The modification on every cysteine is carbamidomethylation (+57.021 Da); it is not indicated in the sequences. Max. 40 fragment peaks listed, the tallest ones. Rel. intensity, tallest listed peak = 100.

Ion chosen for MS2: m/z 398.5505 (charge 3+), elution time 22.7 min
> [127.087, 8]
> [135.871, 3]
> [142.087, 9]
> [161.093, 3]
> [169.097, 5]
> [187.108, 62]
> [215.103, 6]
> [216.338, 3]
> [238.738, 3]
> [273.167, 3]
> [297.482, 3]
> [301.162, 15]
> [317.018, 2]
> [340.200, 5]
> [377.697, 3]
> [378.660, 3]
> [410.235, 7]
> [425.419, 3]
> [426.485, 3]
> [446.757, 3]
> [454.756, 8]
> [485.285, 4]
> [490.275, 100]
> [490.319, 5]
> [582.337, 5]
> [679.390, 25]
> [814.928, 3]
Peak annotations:
y2+ 161.09
internal PA 169.10
a2+ 187.11
b2+ 215.10
internal SGR 301.16
y7++ 340.20
y9++ 446.76
y5+ 485.29
y10++ 490.28
y6+ 582.34
y7+ 679.39
Proposed sequence: DVSGRPPPARAA [secure, 99%]
Mods: none; Molecular formula: C50H84N18O16; Precursor mass error: -1.3 ppm; Share of listed intensity explained: 78%; Bonds covered: 6 of 11; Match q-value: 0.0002; Protein match: PHD finger protein 12 (LOC113503121, A0A7E5WKU5); Residues: 700-711; Taxon: Trichoplusia ni; Precursor neutral mass: 1192.630 Da; Stretches of unproven order: D1-V2, G4-R5, P8-R10

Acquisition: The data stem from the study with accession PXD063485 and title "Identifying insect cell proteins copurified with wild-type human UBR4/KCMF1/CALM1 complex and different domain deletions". The biological material was derived from Trichoplusia ni. The sample: strain: High Five cells; material: purified recombinant human UBR4/KCMF1/CALM1 complex with copurified insect proteins; extract: HisTrap affinity and size-exclusion purification. The proteins were cleaved with Asp-N. Tandem mass spectra were obtained on Orbitrap Exploris 480 by means of HCD fragmentation.